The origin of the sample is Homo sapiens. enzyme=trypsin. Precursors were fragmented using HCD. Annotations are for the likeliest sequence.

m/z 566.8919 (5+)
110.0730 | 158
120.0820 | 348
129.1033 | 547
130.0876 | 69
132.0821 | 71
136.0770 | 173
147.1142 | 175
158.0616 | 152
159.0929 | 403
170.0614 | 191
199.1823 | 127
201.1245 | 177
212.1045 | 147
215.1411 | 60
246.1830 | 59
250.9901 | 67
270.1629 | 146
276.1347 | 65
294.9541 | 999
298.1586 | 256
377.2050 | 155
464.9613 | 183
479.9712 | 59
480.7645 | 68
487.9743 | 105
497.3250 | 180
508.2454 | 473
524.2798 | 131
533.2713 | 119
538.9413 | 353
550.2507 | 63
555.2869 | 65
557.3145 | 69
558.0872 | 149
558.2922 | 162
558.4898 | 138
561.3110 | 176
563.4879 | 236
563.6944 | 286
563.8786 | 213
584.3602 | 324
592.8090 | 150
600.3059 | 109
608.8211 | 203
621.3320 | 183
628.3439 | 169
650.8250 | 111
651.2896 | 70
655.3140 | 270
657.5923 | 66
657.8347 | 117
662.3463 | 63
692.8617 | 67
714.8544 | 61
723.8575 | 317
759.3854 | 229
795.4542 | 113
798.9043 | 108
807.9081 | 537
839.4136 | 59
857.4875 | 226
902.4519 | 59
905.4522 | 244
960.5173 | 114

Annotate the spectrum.
m/z 147.1142: y(1)
m/z 377.2050: y(3)
m/z 508.2454: y(4)
m/z 621.3320: y(5)
m/z 960.5173: y(8)
m/z 480.7645: y(8)²⁺
m/z 524.2798: y(9)²⁺
m/z 592.8090: y(10)²⁺
m/z 723.8575: y(12)²⁺
m/z 759.3854: y(13)²⁺
m/z 807.9081: y(14)²⁺
m/z 538.9413: y(14)³⁺
m/z 839.4136: y(22)³⁺
m/z 557.3145: b(4)
m/z 608.8211: b(10)²⁺
m/z 692.8617: b(12)²⁺
m/z 129.1033: y(1)-H2O
m/z 130.0876: y(1)-NH3
m/z 714.8544: y(12)-H2O²⁺
m/z 798.9043: y(14)-H2O²⁺
m/z 298.1586: b(2)-NH3
m/z 600.3059: b(10)-NH3²⁺
m/z 563.4879: p-NH3⁵⁺
m/z 201.1245: internal LS
m/z 212.1045: internal PN
m/z 110.0730: imm. H
m/z 120.0820: imm. F
m/z 159.0929: imm. W

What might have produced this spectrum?
WKELSKEDLSPAFDHSPNKIMTEK
Confidence in the match: confident, 99%
Other contenders: none

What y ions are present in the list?
y1, y3, y4, y5, y8, y9, y10, y12, y13, y14 and y22.

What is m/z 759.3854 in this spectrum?
m/z 759.3854 is due to y(13)²⁺, that is, the last 13 residues (AFDHSPNKIMTEK), charge 2+.